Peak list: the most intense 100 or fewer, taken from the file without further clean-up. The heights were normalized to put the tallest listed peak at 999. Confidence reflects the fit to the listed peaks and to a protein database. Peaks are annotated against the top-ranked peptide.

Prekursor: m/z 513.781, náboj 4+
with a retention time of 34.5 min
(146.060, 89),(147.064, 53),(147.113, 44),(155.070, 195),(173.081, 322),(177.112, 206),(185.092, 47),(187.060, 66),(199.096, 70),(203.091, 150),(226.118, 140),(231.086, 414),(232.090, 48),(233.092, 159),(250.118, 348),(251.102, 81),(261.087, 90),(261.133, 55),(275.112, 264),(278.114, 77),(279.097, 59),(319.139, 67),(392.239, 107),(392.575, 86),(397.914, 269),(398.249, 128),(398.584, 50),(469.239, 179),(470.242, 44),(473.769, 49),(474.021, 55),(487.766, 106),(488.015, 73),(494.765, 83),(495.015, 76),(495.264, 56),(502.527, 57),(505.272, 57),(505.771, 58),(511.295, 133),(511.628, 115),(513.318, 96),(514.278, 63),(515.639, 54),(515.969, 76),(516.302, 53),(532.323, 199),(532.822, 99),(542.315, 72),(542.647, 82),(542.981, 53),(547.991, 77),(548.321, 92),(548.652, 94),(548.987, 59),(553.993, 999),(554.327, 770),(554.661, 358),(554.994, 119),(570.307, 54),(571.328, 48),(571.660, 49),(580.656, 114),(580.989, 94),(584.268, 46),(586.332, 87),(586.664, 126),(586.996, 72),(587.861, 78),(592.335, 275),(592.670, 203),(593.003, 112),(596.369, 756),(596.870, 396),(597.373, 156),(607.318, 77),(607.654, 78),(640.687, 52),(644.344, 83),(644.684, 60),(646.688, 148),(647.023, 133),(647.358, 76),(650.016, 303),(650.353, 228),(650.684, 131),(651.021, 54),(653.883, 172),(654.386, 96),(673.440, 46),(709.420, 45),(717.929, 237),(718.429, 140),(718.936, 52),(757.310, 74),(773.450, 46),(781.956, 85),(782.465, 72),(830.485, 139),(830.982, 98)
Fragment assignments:
  147.11 y1
  226.12 int(PQ)
  250.12 a2
  251.10 int(YD-CO)
  261.09 b2-NH3
  278.11 b2
  279.10 int(YD)
  397.91 y10^3
  398.25 y10^3+i
  398.58 y10^3+2i
  469.24 int(DPQK)
  470.24 int(DPQK)+i
  532.32 y9^2
  532.82 y9^2+i
  553.99 y14^3
  554.33 y14^3+i
  554.66 y14^3+2i
  554.99 y14^3+3i
  587.86 y10-NH3^2
  592.34 y15^3
  592.67 y15^3+i
  593.00 y15^3+2i
  596.37 y10^2
  596.87 y10^2+i
  597.37 y10^2+2i
  646.69 y16^3
  647.02 y16^3+i
  647.36 y16^3+2i
  653.88 y11^2
  654.39 y11^2+i
  673.44 y6
  709.42 y12-NH3^2
  717.93 y12^2
  718.43 y12^2+i
  718.94 y12^2+2i
  773.45 y13-NH3^2
  781.96 y13^2
  830.49 y14^2
  830.98 y14^2+i
Interpretation: NYDPQKDKRFSGTVRLK
Confidence in the match: confident, 99%
Competing matches: none
Mods: none
Calculated monoisotopic mass: 2051.0912 Da
Intensity explained: 55%
Bonds covered: 10 of 16
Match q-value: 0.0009
Species: Homo sapiens
Precursor neutral mass: 2051.095 Da

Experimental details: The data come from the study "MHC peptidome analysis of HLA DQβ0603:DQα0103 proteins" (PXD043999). The specimen is from Homo sapiens. HLA class II DQB1*06:03:DQA1*01:03 proteins were purified from two EBV-transformed B cell lines and their bound peptides were identified by LC-MS/MS. The question is which HLA class I derived peptides are presented, in a line strongly reactive to a patient serum versus a weakly reactive one. Sample conditions: material: EBV-transformed B cell line, HLA-DQ peptidome. Protease: none. The fragmentation method was HCD, and the measurements were made on Q Exactive.